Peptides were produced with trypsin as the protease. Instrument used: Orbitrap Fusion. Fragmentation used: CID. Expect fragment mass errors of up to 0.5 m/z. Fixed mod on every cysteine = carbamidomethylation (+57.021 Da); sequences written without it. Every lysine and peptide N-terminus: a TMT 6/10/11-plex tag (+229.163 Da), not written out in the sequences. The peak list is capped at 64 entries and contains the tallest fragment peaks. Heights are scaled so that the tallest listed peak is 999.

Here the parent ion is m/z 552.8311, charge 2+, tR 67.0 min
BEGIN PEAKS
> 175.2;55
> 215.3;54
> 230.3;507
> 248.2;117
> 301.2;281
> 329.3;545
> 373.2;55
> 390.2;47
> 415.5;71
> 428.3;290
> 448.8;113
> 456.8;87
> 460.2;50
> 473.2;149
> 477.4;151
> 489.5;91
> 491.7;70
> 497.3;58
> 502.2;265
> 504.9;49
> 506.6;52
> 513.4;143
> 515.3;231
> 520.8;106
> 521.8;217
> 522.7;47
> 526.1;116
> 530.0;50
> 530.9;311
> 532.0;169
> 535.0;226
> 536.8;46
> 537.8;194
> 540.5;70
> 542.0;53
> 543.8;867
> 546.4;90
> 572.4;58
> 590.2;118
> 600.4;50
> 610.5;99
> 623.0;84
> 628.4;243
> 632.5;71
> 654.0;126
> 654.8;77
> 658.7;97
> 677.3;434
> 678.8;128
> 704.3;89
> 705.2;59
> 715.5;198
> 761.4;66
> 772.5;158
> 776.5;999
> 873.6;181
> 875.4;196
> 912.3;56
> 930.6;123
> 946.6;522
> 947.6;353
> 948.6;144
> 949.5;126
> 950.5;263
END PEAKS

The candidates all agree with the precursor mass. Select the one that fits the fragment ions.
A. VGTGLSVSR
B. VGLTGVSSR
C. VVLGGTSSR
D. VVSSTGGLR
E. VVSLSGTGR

E: VVSLSGTGR. Compare the matched b and y ions: 4 for A, 6 for B, 6 for C, 8 for D and 14 for E.

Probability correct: 0.99
Labelled peaks:
m/z 175.2: y1
m/z 230.3: y5-18^2+
m/z 301.2: a1
m/z 329.3: b1
m/z 373.2: y4-17
m/z 390.2: y4
m/z 428.3: b2
m/z 460.2: y5-17
m/z 477.4: y5
m/z 497.3: b3-18
m/z 515.3: b3
m/z 543.8: precursor-18^2+
m/z 572.4: y6-18
m/z 590.2: y6
m/z 600.4: a4
m/z 610.5: b4-18
m/z 628.4: b4
m/z 677.3: y7
m/z 715.5: b5
m/z 772.5: b6
m/z 776.5: y8
m/z 873.6: b7
m/z 930.6: b8